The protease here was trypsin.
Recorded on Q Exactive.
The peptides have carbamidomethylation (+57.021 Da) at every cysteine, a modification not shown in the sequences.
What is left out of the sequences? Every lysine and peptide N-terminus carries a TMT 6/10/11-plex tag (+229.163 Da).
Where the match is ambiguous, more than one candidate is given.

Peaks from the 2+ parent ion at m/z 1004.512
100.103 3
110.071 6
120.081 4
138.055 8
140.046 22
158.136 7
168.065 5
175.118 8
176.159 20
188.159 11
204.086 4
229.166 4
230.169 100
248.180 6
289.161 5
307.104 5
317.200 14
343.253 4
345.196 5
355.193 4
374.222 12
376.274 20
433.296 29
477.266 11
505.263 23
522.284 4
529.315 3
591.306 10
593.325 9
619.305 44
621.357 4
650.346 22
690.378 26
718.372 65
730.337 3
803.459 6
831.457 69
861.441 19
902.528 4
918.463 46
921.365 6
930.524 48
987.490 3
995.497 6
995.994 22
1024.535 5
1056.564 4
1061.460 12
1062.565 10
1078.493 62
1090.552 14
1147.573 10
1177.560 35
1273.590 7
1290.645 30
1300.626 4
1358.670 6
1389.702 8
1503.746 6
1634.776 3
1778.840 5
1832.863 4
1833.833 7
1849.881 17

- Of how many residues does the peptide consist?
  Peptide length = 15 residues.

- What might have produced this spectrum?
  SGMNVLVCGPNGCGK (prob. 99%)

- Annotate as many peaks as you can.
  y1	376.27
y2	433.30
y3	593.33
y4	650.35
y6	861.44
y7	918.46
y8	1078.49
y9	1177.56
y10	1290.65
y11	1389.70
y12	1503.75
b1	317.20
b2	374.22
b3	505.26
b4	619.31
b5	718.37
b6	831.46
b7	930.52
b8	1090.55
b9	1147.57
b11	1358.67
y8-NH3	1061.46
a3	477.27
a4	591.31
a5	690.38
a6	803.46
a7	902.53
a8	1062.57
parent-H2O++	995.50
parent-NH3++	995.99
tag ion	230.17

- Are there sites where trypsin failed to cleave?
  Count: 0.

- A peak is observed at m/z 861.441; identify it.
  mz=861.441; ion=y6; description=the last 6 residues (PNGCGK), charge 1+

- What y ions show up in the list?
  y1, y2, y3, y4, y6, y7, y8, y9, y10, y11 and y12.

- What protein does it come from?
  ABC transporter domain-containing protein (NEMVEDRAFT_v1g246933, A7SRG2), residues 499 to 513.